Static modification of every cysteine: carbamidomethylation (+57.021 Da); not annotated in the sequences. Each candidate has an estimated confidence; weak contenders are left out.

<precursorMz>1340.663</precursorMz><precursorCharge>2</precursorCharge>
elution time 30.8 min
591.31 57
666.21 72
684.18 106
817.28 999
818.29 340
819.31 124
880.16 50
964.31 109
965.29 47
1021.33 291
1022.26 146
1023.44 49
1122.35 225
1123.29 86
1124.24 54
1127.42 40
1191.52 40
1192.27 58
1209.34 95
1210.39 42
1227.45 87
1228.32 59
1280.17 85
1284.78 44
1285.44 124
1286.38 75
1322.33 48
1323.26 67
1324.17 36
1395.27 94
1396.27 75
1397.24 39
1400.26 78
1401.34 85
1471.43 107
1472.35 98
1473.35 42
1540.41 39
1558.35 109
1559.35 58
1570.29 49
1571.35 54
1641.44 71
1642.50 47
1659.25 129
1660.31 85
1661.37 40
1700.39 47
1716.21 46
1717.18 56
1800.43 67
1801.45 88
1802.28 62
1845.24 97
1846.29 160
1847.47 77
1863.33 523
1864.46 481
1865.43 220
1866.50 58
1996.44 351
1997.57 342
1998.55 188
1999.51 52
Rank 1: LLAESGLPVTEVADYTGFPEMLDGR, probability 99%
Modifications: none; Calculated monoisotopic mass: 2679.3102 Da; Share of listed intensity explained: 40%; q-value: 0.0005; Neutral mass: 2679.311 Da; Stretches of unproven order: A3-E4, S5-L7, P8-V12, A13-D14, P19-R25
Fragment annotation:
666.21,b7-H2O
684.18,b7
817.28,y7
818.29,y7 iso1
964.31,y8
965.29,y8 iso1
1021.33,y9
1022.26,y9 iso1
1122.35,y10
1123.29,y10 iso1
1127.42,y21++
1191.52,b12-H2O
1209.34,b12
1210.39,b12 iso1
1227.45,y23++
1285.44,y11
1286.38,y11 iso1
1471.43,y13
1472.35,y13 iso1

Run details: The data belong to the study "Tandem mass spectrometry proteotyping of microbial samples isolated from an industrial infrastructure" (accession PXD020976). Protease: trypsin. The measurements were made on LTQ Orbitrap. The fragment scans are low resolution (about ±0.5 m/z).